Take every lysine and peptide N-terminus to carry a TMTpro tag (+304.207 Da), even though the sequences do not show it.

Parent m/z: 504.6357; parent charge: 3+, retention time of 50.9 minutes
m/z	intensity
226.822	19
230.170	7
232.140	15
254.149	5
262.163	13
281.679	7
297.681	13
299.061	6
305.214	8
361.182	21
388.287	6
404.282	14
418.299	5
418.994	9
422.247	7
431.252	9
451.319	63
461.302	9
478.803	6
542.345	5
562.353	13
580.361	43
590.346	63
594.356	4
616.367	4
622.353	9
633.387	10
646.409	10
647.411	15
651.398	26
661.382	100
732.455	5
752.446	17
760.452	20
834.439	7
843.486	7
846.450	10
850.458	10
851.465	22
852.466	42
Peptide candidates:
1. VGEAVTAEK: 99%
Mods: only the fixed ones
Elemental formula: C54[13C]14H116N12[15N]4O21
Mass error: +0.0 ppm
Explained intensity: 59%
Backbone bonds with an ion: 8 of 8
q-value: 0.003
Protein match: Large ribosomal subunit protein uL1 (rplA, Q6MJ04)
Position in protein: 147-155
Protein's organism: Bdellovibrio bacteriovorus
Observed mass: 1510.885 Da
Residues whose order the peaks leave open: none
Annotation: 281.68 -> y2-H2O 2+, 305.21 -> whole tag, 404.28 -> b1, 451.32 -> y1, 461.30 -> b2, 562.35 -> a3, 580.36 -> y2, 590.35 -> b3, 633.39 -> y3-H2O, 651.40 -> y3, 661.38 -> b4, 732.46 -> a5, 752.45 -> y4, 760.45 -> b5, 843.49 -> b6-H2O

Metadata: Protease: trypsin. Instrument | Orbitrap Fusion Lumos.